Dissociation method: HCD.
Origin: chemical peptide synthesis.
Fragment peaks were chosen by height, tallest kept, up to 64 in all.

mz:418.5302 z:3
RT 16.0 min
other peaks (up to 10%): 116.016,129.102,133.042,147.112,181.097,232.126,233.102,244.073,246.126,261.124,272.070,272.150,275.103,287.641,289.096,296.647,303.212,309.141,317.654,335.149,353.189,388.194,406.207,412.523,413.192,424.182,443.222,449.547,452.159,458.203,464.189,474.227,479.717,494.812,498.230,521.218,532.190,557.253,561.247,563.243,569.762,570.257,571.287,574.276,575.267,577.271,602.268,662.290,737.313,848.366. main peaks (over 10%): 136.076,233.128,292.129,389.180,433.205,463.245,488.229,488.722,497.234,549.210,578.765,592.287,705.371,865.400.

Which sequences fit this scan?
PYQC(cam)IEC(cam)RK
Assignment confidence: near certain

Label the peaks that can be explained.
y1 +K 147.11, y2 +R 303.21, y3 +C(cam) 463.25, y3²⁺ 232.13, y4 +E 592.29, y4²⁺ 296.65, y5 +I 705.37, y5²⁺ 353.19, y6 +C(cam) 865.40, y6²⁺ 433.21, y7²⁺ +Q 497.23, y8²⁺ +Y 578.77, b2 +PY 261.12, b3 +Q 389.18, b4 +C(cam) 549.21, b5 +I 662.29, y1-H2O 129.10, y4-H2O 574.28, y4-H2O²⁺ 287.64, y7-H2O²⁺ 488.23, y7-NH3²⁺ 488.72, y8-H2O²⁺ 569.76, y8-NH3²⁺ 570.26, b4-NH3 532.19, a2 233.13, a4 521.22, parent-H2O³⁺ 412.52, internal QC(cam) 289.10, internal YQ 292.13, internal YQC(cam) 452.16, immonium C(cam) 133.04, immonium Y 136.08

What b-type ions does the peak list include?
b2, b3, b4 and b5.